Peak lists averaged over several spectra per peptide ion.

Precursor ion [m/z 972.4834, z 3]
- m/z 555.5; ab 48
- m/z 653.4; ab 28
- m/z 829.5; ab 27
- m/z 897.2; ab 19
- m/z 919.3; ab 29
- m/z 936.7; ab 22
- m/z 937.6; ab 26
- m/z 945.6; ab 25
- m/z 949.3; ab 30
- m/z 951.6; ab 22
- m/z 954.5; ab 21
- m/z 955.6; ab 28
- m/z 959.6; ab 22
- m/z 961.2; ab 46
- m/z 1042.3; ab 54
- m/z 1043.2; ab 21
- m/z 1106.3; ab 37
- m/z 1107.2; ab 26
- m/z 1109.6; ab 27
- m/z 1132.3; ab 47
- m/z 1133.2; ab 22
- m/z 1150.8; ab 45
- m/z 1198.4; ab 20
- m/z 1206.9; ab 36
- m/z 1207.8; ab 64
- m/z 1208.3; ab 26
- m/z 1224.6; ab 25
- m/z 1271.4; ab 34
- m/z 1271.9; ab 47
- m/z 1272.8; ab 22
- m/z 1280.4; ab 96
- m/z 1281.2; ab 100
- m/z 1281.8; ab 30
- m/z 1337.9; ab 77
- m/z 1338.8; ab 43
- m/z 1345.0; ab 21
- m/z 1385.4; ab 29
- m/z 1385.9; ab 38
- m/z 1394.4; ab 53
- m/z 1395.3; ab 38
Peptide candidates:
1. KLNFNSEGEAEELMVDNWRPAQPLK [99%]
Molecular formula: C128H199N35O41S | Bonds covered: 11 of 24 | Protein's organism: Rattus norvegicus | Residues the ladder does not order: N3-F4, N5-S6, G8-E9, A10-V15, W18-R19, P20-Q22, P23-K25
Peak identities:
555.5 → y9++
653.4 → y6
949.3 → y16++
961.2 → b17++
1042.3 → y18++
1106.3 → y19++
1109.6 → y9
1132.3 → b19++
1206.9 → y21++
1224.6 → y10
1280.4 → b22++
1337.9 → y23++
1385.4 → b24++ or y24-H2O++
1394.4 → y24++

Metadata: Source species: Rattus norvegicus. Note that fragmentation was by CID. Fragment tolerance: 0.5 m/z.